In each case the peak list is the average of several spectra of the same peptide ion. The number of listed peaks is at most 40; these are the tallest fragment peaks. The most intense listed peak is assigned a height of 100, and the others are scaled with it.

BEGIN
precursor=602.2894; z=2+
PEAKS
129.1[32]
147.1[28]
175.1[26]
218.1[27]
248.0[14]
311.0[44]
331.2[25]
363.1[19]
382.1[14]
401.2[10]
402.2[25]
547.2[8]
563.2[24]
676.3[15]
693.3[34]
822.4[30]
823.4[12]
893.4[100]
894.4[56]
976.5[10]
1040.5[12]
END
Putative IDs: {"YM(ox)AEYQALAK": "firm, 99%"}
Modified residues: oxidation on M2
Elemental formula: C54H82N12O17S
Calculated monoisotopic mass: 1202.5642 Da
Peak annotations: {"147.1": "y1 +K", "218.1": "y2 +A", "331.2": "y3 +L", "402.2": "y4 +A", "693.3": "y6 +YQ", "822.4": "y7 +E", "893.4": "y8 +A", "1040.5": "y9 +M(ox)", "311.0": "b2 +YM(ox)", "382.1": "b3 +A", "129.1": "y1-H2O", "676.3": "y6-NH3", "823.4": "y7 iso1", "894.4": "y8 iso1"}

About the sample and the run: The sample under study is from Zea mays. MS/MS fragmentation: HCD. Fragment tolerance: 0.5 m/z.